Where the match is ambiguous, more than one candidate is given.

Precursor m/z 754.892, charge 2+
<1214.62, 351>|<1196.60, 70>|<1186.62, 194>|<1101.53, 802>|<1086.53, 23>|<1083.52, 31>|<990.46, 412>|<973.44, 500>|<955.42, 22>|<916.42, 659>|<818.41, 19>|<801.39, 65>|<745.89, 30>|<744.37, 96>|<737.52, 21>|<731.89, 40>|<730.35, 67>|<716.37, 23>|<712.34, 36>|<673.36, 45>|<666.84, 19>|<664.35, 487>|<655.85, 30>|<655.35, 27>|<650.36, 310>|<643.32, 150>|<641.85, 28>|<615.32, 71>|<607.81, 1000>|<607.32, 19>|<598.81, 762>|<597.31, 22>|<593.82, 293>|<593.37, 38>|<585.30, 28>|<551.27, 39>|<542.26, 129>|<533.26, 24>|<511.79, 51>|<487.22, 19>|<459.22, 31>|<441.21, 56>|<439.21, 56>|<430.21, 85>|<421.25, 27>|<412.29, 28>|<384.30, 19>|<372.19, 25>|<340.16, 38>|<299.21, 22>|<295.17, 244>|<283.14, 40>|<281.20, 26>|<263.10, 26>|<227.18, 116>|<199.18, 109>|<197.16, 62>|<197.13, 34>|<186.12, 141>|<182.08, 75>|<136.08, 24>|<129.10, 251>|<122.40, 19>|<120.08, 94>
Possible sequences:
1. (-17.03)-QLFDRTGDGKILY, probability 0.99
Molecular formula: C69H105N17O21 | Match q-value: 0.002 | Source protein: Myosin light polypeptide 6 (MYL6, P60660) | Order not shown by the fragments: Q1-F3
Identified fragments:
<1214.62, 351> <b11>|<1196.60, 70> <b11-18>|<1186.62, 194> <a11>|<1101.53, 802> <b10>|<1086.53, 23> <unassigned>|<1083.52, 31> <b10-18>|<990.46, 412> <unassigned>|<973.44, 500> <b9>|<955.42, 22> <b9-18>|<916.42, 659> <b8>|<818.41, 19> <unassigned>|<801.39, 65> <b7>|<745.89, 30> <precursor-18^2>|<744.37, 96> <b6>|<737.52, 21> <unassigned>|<731.89, 40> <unassigned>|<730.35, 67> <unassigned>|<716.37, 23> <a6>|<712.34, 36> <unassigned>|<673.36, 45> <unassigned>|<666.84, 19> <unassigned>|<664.35, 487> <b12^2>|<655.85, 30> <b12-18^2 M+1>|<655.35, 27> <b12-18^2>|<650.36, 310> <unassigned>|<643.32, 150> <b5>|<641.85, 28> <unassigned>|<615.32, 71> <a5>|<607.81, 1000> <b11^2>|<607.32, 19> <unassigned>|<598.81, 762> <b11-18^2>|<597.31, 22> <unassigned>|<593.82, 293> <unassigned>|<593.37, 38> <y5>|<585.30, 28> <unassigned>|<551.27, 39> <b10^2>|<542.26, 129> <b10-18^2>|<533.26, 24> <unassigned>|<511.79, 51> <y9^2>|<487.22, 19> <b4>|<459.22, 31> <unassigned>|<441.21, 56> <unassigned>|<439.21, 56> <unassigned>|<430.21, 85> <int DRTG>|<421.25, 27> <unassigned>|<412.29, 28> <int GKIL>|<384.30, 19> <unassigned>|<372.19, 25> <b3>|<340.16, 38> <unassigned>|<299.21, 22> <int GKI>|<295.17, 244> <y2>|<283.14, 40> <unassigned>|<281.20, 26> <unassigned>|<263.10, 26> <int FD>|<227.18, 116> <int IL>|<199.18, 109> <int IL-28>|<197.16, 62> <unassigned>|<197.13, 34> <a2>|<186.12, 141> <int GK>|<182.08, 75> <y1>|<136.08, 24> <imm. Y>|<129.10, 251> <unassigned>|<122.40, 19> <unassigned>|<120.08, 94> <imm. F>

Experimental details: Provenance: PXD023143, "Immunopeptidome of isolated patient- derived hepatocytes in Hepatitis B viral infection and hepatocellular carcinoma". Origin (species): Homo sapiens. The sample: extract: HLA-I bound peptides (immunoprecipitation). No protease digestion was performed before the peptides were measured. Setup: Orbitrap Fusion Lumos, HCD.